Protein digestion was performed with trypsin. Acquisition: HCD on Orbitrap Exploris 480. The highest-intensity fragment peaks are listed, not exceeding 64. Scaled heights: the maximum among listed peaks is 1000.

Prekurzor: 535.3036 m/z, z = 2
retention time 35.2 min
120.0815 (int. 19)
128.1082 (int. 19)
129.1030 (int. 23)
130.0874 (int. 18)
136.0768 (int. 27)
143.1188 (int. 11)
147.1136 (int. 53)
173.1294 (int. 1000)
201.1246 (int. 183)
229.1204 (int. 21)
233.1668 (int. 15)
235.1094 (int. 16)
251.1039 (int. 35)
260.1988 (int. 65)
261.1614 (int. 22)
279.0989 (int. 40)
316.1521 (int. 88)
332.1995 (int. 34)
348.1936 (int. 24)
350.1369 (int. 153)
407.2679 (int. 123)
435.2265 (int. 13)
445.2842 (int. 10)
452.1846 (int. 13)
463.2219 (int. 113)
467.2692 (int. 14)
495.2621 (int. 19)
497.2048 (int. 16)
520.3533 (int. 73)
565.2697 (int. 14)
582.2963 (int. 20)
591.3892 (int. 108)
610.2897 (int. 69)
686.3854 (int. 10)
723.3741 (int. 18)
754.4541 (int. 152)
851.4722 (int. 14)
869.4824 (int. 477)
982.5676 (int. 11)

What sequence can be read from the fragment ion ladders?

The precursor sits at m/z 535.3036 with charge 2+, so the neutral mass is 1068.593 Da.

y ions in order from the C-terminus, measured from water plus a proton (19.018):
y1 147.1136: +128.0958 = K
y2 260.1988: +113.0852 = L/I
y3 407.2679: +147.0691 = F
y4 520.3533: +113.0854 = L/I
y5 591.3892: +71.0359 = A
y6 754.4541: +163.0649 = Y
y7 869.4824: +115.0283 = D
y8 982.5676: +113.0852 = L/I
Delta (MH+ - last y): 87.03 = S

With a proton (1.007) as the starting point, the b ladder from the N-terminus reads:
b2 201.1246: +200.1173 = possibly L/I + S, or T + V (order not shown)
b3 316.1521: +115.0275 = D

The match is SLDYALFLK (calculated mass 1068.586 Da). The ladders do not distinguish L from I.

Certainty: very strong, 99%
Peak assignments: a2 (173.1294); y7 (869.4824); b2 (201.1246); internal DYA (350.1369); y6 (754.4541); y3 (407.2679); internal LDYA (463.2219); y5 (591.3892); b3 (316.1521); y4 (520.3533); y2 (260.1988); y1 (147.1136); internal DY (279.0989); internal DY-CO (251.1039); internal ALF (332.1995); Imm-Y (136.0768); internal YAL (348.1936); y1-H2O (129.1030); internal LF (261.1614); internal LD (229.1204); internal YALF (495.2621); Imm-F (120.0815); y1-NH3 (130.0874); internal YA (235.1094); internal LF-CO (233.1668); y7-H2O (851.4722); y8 (982.5676); internal ALFL (445.2842)